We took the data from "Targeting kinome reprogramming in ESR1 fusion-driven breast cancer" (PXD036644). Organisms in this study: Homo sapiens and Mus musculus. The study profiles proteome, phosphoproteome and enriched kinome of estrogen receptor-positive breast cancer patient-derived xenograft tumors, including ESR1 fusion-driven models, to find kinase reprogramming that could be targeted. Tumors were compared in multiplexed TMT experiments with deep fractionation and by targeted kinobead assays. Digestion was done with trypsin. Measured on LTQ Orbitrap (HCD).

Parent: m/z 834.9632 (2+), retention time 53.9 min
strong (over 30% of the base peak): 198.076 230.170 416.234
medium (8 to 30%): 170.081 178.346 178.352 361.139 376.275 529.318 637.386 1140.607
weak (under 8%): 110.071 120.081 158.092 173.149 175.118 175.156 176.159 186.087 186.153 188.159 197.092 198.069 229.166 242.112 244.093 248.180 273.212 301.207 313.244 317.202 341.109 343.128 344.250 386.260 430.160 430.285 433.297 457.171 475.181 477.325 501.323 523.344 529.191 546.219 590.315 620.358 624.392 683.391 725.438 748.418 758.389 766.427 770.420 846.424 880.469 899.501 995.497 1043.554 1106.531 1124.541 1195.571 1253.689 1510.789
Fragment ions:
376.275 y1 +K[TMT6plex]
477.325 y2 +T
624.392 y3 +F
725.438 y4 +T
899.501 y6 +SS
1043.554 y8 +GS
1140.607 y9 +P
1253.689 y10 +L
301.207 b1 +[TMT6plex]-A
416.234 b2 +D
529.318 b3 +L
683.391 b5 +PG
770.420 b6 +S
273.212 a1
501.323 a3
242.112 internal-PGS
120.081 Imm-F
230.170 tag ion
Interpretation: [TMT6plex]-ADLPGSSSTFTK[TMT6plex]
Match confidence: 99%
Mass error: -1.0 ppm; Intensity explained: 37%; Bond coverage: 10 of 11; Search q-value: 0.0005; Taxon: Mus musculus; Observed mass: 1667.912 Da